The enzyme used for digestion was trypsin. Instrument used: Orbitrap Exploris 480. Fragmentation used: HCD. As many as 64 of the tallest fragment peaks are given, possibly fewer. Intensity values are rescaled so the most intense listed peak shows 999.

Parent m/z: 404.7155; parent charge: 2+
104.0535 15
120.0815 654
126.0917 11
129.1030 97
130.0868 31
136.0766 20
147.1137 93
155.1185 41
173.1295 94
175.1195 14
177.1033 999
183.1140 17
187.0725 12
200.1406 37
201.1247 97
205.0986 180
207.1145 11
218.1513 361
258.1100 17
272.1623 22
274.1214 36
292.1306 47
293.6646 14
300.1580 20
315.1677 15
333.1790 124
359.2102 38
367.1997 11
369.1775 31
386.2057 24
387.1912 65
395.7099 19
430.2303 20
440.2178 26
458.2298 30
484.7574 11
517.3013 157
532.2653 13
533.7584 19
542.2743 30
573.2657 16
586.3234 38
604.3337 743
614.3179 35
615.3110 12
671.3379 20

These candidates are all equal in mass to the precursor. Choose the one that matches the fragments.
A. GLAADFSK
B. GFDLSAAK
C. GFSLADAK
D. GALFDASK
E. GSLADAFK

The answer is C, GFSLADAK. Matches among the b and y ions: 1 for A, 4 for B, 7 for C, 1 for D and 1 for E.

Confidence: very high
Fragment ions: y1 (147.1137) | y2 (218.1513) | y3 (333.1790) | y5 (517.3013) | y6 (604.3337) | b2 (205.0986) | b3 (292.1306) | y1-H2O (129.1030) | y1-NH3 (130.0868) | y2-H2O (200.1406) | y2-NH3 (201.1247) | y3-H2O (315.1677) | y4-H2O (386.2057) | y4-NH3 (387.1912) | y6-H2O (586.3234) | y6-H2O^2 (293.6646) | y7-H2O^2 (367.1997) | b3-H2O (274.1214) | b6-H2O (573.2657) | a2 (177.1033) | precursor-H2O^2 (395.7099) | internal AD (187.0725) | internal ADA (258.1100) | internal SLA (272.1623) | internal LAD (300.1580) | immonium F (120.0815)